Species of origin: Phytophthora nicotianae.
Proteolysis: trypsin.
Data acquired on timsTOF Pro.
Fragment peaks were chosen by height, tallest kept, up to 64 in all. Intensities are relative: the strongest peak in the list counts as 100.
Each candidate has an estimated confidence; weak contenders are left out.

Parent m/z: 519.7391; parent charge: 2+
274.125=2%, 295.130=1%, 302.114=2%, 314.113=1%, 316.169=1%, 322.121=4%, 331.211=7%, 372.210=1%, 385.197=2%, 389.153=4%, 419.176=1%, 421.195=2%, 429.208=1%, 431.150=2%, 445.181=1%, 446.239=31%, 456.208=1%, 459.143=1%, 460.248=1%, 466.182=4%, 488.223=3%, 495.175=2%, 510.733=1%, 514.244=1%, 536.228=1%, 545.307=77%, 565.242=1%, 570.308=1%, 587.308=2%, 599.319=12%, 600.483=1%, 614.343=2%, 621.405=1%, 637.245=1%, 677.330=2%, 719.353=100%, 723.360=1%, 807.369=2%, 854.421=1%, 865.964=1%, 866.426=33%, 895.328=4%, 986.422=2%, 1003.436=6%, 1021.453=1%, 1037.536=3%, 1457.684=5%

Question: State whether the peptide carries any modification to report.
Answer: Affirmative: propionamide on C4.

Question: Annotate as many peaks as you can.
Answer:
331.21	y3 +VGR
446.24	y4 +D
545.31	y5 +V
719.35	y6 +C[Propionamide]
866.43	y7 +F
429.21	y4-NH3
302.11	b3-H2O
510.73	parent-H2O++
274.13	int. C[Propionamide]V
389.15	int. C[Propionamide]VD
421.20	int. FC[Propionamide]V
488.22	int. C[Propionamide]VDV

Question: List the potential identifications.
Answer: GDFC[Propionamide]VDVGR, 90%

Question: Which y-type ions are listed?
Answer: y3, y4, y5, y6 and y7.

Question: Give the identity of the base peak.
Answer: Peak at m/z 719.353, assigned y6: the last 6 residues (CVDVGR), charge 1+.

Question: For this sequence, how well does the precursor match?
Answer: Computed m/z 519.7373, giving +3.5 ppm error.

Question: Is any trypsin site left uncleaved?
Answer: Count: 0.